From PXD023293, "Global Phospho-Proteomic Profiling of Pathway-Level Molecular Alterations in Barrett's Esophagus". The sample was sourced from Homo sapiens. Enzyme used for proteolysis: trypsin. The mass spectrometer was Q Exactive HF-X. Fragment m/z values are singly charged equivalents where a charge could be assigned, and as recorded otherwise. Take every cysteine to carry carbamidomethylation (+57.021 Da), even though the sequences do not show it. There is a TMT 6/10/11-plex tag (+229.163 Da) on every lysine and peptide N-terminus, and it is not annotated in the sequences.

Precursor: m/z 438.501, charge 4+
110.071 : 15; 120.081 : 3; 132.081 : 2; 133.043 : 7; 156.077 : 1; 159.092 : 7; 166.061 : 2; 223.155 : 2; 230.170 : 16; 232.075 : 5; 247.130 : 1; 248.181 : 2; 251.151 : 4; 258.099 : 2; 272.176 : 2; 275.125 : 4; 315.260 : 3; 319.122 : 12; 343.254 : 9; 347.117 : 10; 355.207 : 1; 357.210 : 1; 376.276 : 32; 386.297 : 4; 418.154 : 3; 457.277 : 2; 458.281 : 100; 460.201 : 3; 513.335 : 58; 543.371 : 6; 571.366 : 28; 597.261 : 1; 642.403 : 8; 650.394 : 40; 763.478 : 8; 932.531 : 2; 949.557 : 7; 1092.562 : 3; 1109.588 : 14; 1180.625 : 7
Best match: LDIACWIHHK - 99%
PTMs: only the fixed ones | Share of listed intensity explained: 95% | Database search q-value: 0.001 | Protein match: Cathepsin D (CTSD, P07339) | Position in protein: 113-122 | Species: Homo sapiens | Observed mass: 1749.975 Da | Order taken from the database: none
Peak identities: immonium H = 110.071, immonium C(cam) = 133.043, immonium W = 159.092, internal IH-28 = 223.155, intact tag = 230.170, internal AC = 232.075, internal HH-28 = 247.130, internal IH = 251.151, internal HH = 275.125, a1 = 315.260, internal CW-28 = 319.122, b1 = 343.254, internal CW = 347.117, y1 = 376.276, internal ACW = 418.154, b2 = 458.281, internal CWI = 460.201, y2 = 513.335, a3 = 543.371, b3 = 571.366, internal CWIH = 597.261, b4 = 642.403, y3 = 650.394, y4 = 763.478, y5-17 = 932.531, y5 = 949.557, y6-17 = 1092.562, y6 = 1109.588, y7 = 1180.625